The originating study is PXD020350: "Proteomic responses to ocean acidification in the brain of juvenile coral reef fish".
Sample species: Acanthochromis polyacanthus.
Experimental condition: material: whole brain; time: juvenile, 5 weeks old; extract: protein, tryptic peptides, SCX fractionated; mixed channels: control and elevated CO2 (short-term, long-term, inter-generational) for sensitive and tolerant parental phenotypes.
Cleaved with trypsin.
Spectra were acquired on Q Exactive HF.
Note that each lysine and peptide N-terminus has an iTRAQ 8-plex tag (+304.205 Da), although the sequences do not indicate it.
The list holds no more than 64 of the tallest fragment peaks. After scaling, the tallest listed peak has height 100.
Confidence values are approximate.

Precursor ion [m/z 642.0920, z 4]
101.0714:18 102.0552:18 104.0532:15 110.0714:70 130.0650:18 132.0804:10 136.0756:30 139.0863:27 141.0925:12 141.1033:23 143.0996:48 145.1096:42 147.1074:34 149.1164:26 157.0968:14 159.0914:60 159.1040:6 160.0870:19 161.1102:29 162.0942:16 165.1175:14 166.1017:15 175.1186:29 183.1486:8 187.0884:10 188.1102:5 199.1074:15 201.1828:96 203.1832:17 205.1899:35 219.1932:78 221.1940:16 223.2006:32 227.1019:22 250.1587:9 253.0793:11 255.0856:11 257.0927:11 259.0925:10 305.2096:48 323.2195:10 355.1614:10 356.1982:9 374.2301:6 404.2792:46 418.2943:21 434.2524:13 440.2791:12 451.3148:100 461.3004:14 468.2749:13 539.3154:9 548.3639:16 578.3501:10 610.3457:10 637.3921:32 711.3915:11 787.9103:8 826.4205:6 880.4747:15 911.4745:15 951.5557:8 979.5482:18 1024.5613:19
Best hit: SFATEAIHVGQEPEQWK
How sure: very high, 99%
PTMs: only the fixed ones
Chemical formula: C102[13C]14H177N29[15N]2O34
Matched intensity: 29%
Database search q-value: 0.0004
Species: Acanthochromis polyacanthus
Measured neutral mass: 2564.339 Da
Assignments:
* 101.0714 = immonium Q
* 102.0552 = immonium E
* 110.0714 = immonium H
* 159.0914 = immonium W
* 305.2096 = whole tag
* 355.1614 = int QEP
* 451.3148 = y1
* 539.3154 = b2
* 610.3457 = b3
* 637.3921 = y2
* 711.3915 = b4
* 787.9103 = b12(2+)
* 911.4745 = b6
* 1024.5613 = b7